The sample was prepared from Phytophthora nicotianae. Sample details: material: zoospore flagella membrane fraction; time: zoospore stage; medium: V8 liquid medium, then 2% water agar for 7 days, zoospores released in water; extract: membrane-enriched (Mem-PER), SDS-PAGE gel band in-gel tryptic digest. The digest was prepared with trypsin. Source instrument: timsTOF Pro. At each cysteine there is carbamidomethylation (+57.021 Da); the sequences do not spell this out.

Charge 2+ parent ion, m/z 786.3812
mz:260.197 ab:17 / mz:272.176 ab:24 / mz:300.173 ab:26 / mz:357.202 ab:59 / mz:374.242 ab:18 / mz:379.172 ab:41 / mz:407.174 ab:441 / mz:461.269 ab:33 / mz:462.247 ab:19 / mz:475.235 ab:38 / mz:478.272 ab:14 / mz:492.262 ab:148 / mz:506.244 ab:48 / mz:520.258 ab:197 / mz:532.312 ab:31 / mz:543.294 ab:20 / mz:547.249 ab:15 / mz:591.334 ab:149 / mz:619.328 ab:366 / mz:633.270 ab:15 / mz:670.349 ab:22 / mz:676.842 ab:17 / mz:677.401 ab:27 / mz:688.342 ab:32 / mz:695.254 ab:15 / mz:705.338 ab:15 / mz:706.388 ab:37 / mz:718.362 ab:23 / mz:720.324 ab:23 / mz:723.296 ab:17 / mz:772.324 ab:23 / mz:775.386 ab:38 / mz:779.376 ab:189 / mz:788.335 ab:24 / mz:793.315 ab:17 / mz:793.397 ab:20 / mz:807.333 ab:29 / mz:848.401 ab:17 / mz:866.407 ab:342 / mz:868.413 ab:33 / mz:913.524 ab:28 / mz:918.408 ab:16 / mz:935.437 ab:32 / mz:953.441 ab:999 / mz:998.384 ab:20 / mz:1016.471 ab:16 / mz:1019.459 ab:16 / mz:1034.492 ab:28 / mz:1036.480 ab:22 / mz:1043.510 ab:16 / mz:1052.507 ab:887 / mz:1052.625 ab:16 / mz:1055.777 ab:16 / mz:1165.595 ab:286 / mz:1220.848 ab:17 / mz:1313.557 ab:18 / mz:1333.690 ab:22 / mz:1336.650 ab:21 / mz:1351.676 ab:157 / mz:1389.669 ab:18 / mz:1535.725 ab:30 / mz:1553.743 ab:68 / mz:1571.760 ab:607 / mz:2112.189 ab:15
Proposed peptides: {"YGWIVSSCSASNLK": "99%"}
Modified residues: only the fixed ones | Calculated mass: 1570.7450 Da | Precursor mass error: +1.8 ppm | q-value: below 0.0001 | Residues the ladder does not order: Y1-G2, C8-S9, A10-S11, L13-K14
Fragment ions: y_9 at 953.441; y_10 at 1052.507; parent at 1571.760; b_3 at 407.174; b_5 at 619.328; y_8 at 866.407; y_11 at 1165.595; b_4 at 520.258; y_7 at 779.376; y_12 at 1351.676; a_5 at 591.334; a_4 at 492.262; b_7-H2O at 775.386; y_9-H2O at 935.437; y_5 at 532.312; y_10-H2O at 1034.492; internal WI at 300.173; internal WI-CO at 272.176; b_7 at 793.397; y_3 at 374.242; y_8-H2O at 848.401; y_2 at 260.197